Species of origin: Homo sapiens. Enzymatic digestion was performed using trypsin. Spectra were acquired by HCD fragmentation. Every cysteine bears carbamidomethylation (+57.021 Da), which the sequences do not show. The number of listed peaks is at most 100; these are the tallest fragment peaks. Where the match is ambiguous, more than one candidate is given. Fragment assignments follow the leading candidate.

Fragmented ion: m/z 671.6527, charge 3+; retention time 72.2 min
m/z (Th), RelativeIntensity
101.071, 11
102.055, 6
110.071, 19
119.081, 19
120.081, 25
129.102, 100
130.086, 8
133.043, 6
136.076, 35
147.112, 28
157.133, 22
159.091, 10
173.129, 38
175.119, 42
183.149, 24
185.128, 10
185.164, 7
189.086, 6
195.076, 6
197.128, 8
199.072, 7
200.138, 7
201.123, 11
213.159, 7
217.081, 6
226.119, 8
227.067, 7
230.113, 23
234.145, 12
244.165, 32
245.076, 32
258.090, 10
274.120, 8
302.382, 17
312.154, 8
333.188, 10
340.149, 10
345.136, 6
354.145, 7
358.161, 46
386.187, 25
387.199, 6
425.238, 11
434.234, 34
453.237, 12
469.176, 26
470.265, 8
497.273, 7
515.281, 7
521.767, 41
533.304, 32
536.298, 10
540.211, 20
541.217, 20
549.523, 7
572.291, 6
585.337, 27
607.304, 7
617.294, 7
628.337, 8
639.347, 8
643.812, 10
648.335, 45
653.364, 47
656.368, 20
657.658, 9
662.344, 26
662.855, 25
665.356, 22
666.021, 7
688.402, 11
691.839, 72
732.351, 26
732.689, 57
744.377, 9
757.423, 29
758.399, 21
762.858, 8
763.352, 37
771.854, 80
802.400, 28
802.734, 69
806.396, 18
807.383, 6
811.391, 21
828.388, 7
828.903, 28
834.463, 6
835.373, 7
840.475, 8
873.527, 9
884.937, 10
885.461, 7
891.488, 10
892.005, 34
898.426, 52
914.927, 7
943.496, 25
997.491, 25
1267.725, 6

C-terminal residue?
R, that is, arginine.

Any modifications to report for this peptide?
No, there is none to report.

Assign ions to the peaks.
[(175.119, "y1 +R"), (333.188, "y3 +SA"), (434.234, "y4 +T"), (533.304, "y5 +V"), (648.335, "y6 +D"), (811.391, "y7 +Y"), (898.426, "y8 +S"), (997.491, "y9 +V"), (691.839, "y12 2+ +PCK"), (771.854, "y13 2+ +C"), (884.937, "y15 2+ +LI"), (245.076, "b2 +ED"), (358.161, "b3 +L"), (227.067, "b2-H2O"), (340.149, "b3-H2O"), (453.237, "b4-H2O"), (102.055, "a1"), (217.081, "a2"), (386.187, "internal PCK"), (133.043, "imm(C(cam))"), (136.076, "imm(Y)")]

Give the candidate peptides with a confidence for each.
EDLICPCKVSYDVTSAR (0.99)